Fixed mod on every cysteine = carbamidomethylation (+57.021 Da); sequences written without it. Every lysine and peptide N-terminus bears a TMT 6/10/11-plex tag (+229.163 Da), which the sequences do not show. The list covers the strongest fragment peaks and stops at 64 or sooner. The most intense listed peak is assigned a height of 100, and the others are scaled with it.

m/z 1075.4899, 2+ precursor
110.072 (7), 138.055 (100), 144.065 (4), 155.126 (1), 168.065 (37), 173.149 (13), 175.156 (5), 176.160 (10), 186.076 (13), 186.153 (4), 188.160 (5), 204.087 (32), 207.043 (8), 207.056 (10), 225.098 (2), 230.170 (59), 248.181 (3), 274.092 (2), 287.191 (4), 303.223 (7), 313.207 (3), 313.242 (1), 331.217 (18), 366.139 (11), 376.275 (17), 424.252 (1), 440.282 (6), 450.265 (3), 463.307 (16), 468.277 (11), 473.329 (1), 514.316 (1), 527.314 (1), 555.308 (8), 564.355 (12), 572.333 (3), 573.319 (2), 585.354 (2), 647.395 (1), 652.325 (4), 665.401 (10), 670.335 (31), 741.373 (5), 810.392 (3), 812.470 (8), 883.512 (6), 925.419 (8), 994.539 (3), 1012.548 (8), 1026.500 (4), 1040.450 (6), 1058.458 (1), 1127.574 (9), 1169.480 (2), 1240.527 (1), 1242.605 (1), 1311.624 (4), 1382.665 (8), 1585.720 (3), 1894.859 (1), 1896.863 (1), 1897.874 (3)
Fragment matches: 110.07 = immonium H | 230.17 = whole tag | 303.22 = a1 | 331.22 = b1 | 376.28 = y1 | 440.28 = a2 | 450.27 = b2-18 | 463.31 = y2 | 468.28 = b2 | 527.31 = a3 | 555.31 = b3 | 564.36 = y3 | 647.40 = y4-18 | 652.33 = b4-18 | 665.40 = y4 | 670.34 = b4 | 741.37 = b5 | 810.39 = b6-98 | 812.47 = y5 | 883.51 = y6 | 925.42 = b7-98 | 994.54 = y7-18 | 1012.55 = y7 | 1026.50 = precursor-98^2 | 1040.45 = b8-98 | 1127.57 = y8 | 1169.48 = b9-98 | 1240.53 = b10-98 | 1242.61 = y9 | 1311.62 = y10-98 | 1382.67 = y11-98
What it could be:
#1 THSDAS(ph)DDEAFTTSK (prob. 0.99)
PTMs: phosphorylation on S6
Formula: C81[13C]8H139N20[15N]2O37P
Theoretical neutral mass: 2148.9618 Da
Precursor error: +1.6 ppm
Protein: Rho GTPase-activating protein 5 (ARHGAP5, Q13017)
Residues: 1171-1185
Order not shown by the fragments: none

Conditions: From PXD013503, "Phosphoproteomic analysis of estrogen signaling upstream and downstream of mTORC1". The sample was sourced from Homo sapiens. Sample conditions: strain: MCF-7; material: cells; mixed conditions: estrogen; estrogen plus rapamycin. Acquisition instrument: Q Exactive.